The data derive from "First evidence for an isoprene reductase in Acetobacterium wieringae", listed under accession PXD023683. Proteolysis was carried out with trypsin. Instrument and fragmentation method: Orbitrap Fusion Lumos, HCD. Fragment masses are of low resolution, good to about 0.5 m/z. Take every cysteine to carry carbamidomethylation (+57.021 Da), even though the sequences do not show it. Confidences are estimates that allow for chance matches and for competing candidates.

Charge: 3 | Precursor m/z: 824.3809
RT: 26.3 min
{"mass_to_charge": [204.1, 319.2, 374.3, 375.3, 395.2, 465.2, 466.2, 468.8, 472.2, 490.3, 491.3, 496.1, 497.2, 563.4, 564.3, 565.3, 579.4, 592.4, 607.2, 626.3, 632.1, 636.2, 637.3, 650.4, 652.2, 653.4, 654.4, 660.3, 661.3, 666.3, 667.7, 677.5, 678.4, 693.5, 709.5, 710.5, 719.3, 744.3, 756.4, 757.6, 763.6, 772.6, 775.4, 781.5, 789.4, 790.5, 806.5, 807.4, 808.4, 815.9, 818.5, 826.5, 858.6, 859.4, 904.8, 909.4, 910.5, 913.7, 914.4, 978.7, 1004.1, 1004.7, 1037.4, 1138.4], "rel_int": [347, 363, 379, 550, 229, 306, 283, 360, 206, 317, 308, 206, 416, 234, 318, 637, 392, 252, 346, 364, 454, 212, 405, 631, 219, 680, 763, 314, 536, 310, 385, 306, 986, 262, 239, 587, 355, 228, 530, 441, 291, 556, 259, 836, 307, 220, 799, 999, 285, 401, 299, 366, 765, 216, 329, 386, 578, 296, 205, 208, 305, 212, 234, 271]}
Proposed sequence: LDVHYQPGHTNATQSETMAADGK (confident)
Modified residues: none
Formula: C103H159N31O38S
Calculated monoisotopic mass: 2470.1183 Da
Cleavages seen: 11 of 22
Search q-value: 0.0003
Precursor neutral mass: 2470.121 Da
Order not shown by the fragments: L1-H4, Y5-Q6, P7-G8, H9-N11, S15-E16, M18-A20, G22-K23
Peaks accounted for:
y(2): 204.1
y(3): 319.2
y(6): 592.4
y(7): 693.5
y(9): 909.4
y(10): 1037.4
y(11): 1138.4
y(15)²⁺: 781.5
y(17)²⁺: 858.6
y(19)²⁺: 1004.1
b(4): 465.2
b(6): 756.4
b(8): 910.5
b(11)²⁺: 632.1
b(12)²⁺: 667.7
y(18)-H2O²⁺: 913.7
p-H2O³⁺: 818.5